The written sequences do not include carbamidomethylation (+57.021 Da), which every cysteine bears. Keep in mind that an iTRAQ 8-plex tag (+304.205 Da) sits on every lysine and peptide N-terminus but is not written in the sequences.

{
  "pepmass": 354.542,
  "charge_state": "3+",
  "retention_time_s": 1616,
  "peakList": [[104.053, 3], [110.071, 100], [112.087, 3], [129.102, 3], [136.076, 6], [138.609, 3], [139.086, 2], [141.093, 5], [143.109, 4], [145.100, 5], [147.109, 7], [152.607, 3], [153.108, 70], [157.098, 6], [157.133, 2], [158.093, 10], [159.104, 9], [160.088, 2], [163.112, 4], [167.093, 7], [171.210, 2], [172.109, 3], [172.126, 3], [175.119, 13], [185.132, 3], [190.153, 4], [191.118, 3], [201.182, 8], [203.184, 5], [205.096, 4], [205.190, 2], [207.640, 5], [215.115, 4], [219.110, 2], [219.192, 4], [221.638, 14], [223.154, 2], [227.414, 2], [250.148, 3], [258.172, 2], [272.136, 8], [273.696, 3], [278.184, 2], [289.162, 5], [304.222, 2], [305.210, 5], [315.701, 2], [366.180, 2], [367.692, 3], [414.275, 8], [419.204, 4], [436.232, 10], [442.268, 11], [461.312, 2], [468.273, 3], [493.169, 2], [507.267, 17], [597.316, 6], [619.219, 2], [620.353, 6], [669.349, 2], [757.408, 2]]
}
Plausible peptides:
1. HLAFGGR - probable
PTMs: only the fixed ones; Calculated mass: 1060.6085 Da; Explained intensity: 50%; Backbone bonds with an ion: 5 of 6; Protein's organism: Capra hircus; Measured neutral mass: 1060.604 Da
Peaks accounted for: {"immonium H": 110.071, "immonium R-NH3": 112.087, "y1-NH3": 158.093, "y1": 175.119, "int(FG)": 205.096, "y2-NH3": 215.115, "b1^2": 221.638, "y3-NH3": 272.136, "b2^2": 278.184, "y3": 289.162, "whole tag": 305.210, "a1": 414.275, "y4-NH3": 419.204, "y4": 436.232, "b1": 442.268, "y5": 507.267, "y6": 620.353}

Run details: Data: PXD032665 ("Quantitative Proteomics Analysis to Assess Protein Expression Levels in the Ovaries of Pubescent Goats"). The sample derives from Capra hircus. Sample details: strain: Anhui white goat; material: ovary; itraq mix: prepubertal and pubertal ovaries. For digestion, trypsin was used. Acquisition instrument: Q Exactive HF.